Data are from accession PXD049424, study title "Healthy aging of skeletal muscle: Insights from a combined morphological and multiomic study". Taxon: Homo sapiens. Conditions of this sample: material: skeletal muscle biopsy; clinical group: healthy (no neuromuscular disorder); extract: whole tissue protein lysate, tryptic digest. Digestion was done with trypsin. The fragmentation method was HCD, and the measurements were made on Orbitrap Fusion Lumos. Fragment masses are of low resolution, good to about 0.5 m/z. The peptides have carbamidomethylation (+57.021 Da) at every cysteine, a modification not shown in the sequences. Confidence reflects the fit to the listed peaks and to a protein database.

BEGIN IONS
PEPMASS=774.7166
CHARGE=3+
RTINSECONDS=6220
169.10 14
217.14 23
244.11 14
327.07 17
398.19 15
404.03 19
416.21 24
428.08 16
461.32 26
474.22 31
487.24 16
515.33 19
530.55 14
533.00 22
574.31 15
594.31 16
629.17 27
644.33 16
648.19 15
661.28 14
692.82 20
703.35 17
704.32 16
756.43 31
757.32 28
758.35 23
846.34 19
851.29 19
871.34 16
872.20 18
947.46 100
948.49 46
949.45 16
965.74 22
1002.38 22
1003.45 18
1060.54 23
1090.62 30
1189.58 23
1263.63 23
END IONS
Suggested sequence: LDCSGNLELMELPFELSNLK (0.90)
PTMs: only the fixed ones
Elemental formula: C101H164N24O34S2
Monoisotopic mass: 2321.1283 Da
Mass error: -0.2 ppm
Bond coverage: 8 of 19
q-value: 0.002
Protein match: Leucine-rich repeat-containing protein 2 (LRRC2, Q9BYS8)
Protein positions: 195-214
Residues whose order the peaks leave open: L1-G5, N6-L9, P13-F14, S17-K20
Peaks accounted for: 461.32 y4; 574.31 y5; 703.35 y6; 947.46 y8; 474.22 y8^2; 1060.54 y9; 1189.58 y10; 661.28 y11^2; 533.00 b5; 1002.38 b9; 629.17 b6-H2O; 871.34 b8-H2O; 872.20 b8-NH3; 948.49 y8 isotope; 1003.45 b9 isotope